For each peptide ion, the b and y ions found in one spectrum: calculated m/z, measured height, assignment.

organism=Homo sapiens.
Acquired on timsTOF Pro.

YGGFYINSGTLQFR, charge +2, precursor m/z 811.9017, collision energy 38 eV
425.182 48 b4+
450.246 36 y3+
563.330 32 y4+
588.245 33 b5+
664.378 11 y5+
701.329 30 b6+
721.399 32 y6+
808.431 57 y7+
815.372 29 b7+
902.404 20 b8+
922.474 100 y8+
1035.558 14 y9+
1060.473 23 b10+
1198.621 9 y10+
1459.733 25 y13+

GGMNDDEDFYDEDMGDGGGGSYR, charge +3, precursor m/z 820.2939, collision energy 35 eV
338.182 65 y2+
384.667 52 y8++
425.214 53 y3+
475.161 86 b5+
478.698 48 y10++
482.236 72 y4+
536.212 77 y11++
539.257 61 y5+
590.188 67 b6+
596.279 26 y6+
653.300 92 y7+
719.230 74 b7+
739.778 50 y14++
768.327 69 y8+
813.312 10 y15++
825.349 94 y9+
834.257 39 b8+
870.826 100 y16++
956.389 54 y10+
981.325 35 b9+
1071.416 31 y11+
1144.389 39 b10+
1200.459 64 y12+
1259.416 47 b11+
1503.485 21 b13+

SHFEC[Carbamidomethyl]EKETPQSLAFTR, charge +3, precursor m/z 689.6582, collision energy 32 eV
225.098 100 b2+
372.167 51 b3+
423.235 60 y3+
460.253 98 y8++
494.272 49 y4+
501.209 88 b4+
510.777 100 y9++
574.737 66 b9++
607.356 64 y5+
661.240 69 b5+
694.388 90 y6+
790.282 55 b6+
822.447 56 y7+
848.404 92 y14++
896.404 24 b15++
918.377 65 b7+
919.500 65 y8+
921.938 68 y15++
990.468 95 y16++
1020.547 42 y9+
1047.420 72 b8+
1148.468 25 b9+
1149.590 9 y10+
1245.521 48 b10+

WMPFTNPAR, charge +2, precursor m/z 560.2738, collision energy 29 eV
318.127 8 b2+
343.209 6 y3+
415.180 5 b3+
457.252 9 y4+
558.299 47 y5+
705.368 31 y6+
802.421 100 y7+
933.461 3 y8+